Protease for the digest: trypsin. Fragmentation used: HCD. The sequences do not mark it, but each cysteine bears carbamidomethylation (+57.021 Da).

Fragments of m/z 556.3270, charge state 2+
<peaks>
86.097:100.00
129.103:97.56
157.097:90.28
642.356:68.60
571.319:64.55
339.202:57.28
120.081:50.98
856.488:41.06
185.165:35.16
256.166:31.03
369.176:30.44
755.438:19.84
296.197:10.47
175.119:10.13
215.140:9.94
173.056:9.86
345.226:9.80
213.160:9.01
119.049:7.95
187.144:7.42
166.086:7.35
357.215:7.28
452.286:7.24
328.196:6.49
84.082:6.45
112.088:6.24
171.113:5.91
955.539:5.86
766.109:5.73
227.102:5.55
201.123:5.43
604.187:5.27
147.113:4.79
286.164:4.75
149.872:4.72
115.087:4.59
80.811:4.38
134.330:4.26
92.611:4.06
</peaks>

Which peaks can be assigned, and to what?
Imm-L/I 86.097
a1+ 129.103
b1+ 157.097
y6+ 642.356
y5+ 571.319
b3-H2O+ 339.202
y8+ 856.488
b2+ 256.166
y7+ 755.438
y1+ 175.119
internal TL 215.140
y3+ 345.226
internal TL-CO 187.144
b3+ 357.215
b4-H2O+ 452.286
y3-NH3+ 328.196
Imm-R-NH3 112.088
internal LG 171.113
internal PE 227.102
internal VT 201.123
y5++ 286.164

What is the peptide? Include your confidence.
[+43.0058]-IVTLAPELGR 99%

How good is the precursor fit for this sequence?
Since the calculated m/z is 556.3271, the error works out to -0.2 ppm.

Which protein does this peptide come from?
N-acetylglucosamine-6-phosphate deacetylase (AMDHD2, Q9Y303), residues 183 to 192.